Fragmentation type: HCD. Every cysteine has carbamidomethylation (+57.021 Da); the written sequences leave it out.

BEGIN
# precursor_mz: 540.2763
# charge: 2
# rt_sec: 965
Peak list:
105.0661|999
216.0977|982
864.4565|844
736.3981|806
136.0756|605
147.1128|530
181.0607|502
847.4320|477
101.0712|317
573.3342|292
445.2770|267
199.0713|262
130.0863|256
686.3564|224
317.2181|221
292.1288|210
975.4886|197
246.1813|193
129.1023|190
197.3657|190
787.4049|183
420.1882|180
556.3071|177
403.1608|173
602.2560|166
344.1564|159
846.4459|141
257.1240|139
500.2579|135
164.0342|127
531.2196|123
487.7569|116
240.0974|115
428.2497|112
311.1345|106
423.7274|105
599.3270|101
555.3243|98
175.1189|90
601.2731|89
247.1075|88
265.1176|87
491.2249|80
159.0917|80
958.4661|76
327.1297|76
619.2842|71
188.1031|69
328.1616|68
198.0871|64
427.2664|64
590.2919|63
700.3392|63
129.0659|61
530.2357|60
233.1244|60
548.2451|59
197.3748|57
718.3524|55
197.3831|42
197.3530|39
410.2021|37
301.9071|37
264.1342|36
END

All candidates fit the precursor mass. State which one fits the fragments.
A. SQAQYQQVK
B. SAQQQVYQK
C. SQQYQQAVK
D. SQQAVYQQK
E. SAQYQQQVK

Which one? C, SQQYQQAVK.

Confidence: firm
Marked peaks:
mz,ion
101.0712,imm Q
129.1023,y1-H2O
130.0863,y1-NH3
136.0756,imm Y
147.1128,y1
188.1031,a2
198.0871,b2-H2O
199.0713,b2-NH3
216.0977,b2
246.1813,y2
257.1240,internal-QQ
264.1342,internal-QY-CO
292.1288,internal-QY
317.2181,y3
327.1297,b3-NH3
328.1616,internal-QQA
344.1564,b3
420.1882,internal-QQY
427.2664,y4-H2O
428.2497,y4-NH3
445.2770,y4
491.2249,internal-YQQA
548.2451,internal-QQYQ
556.3071,y5-NH3
573.3342,y5
736.3981,y6
847.4320,y7-NH3
864.4565,y7
975.4886,y8-NH3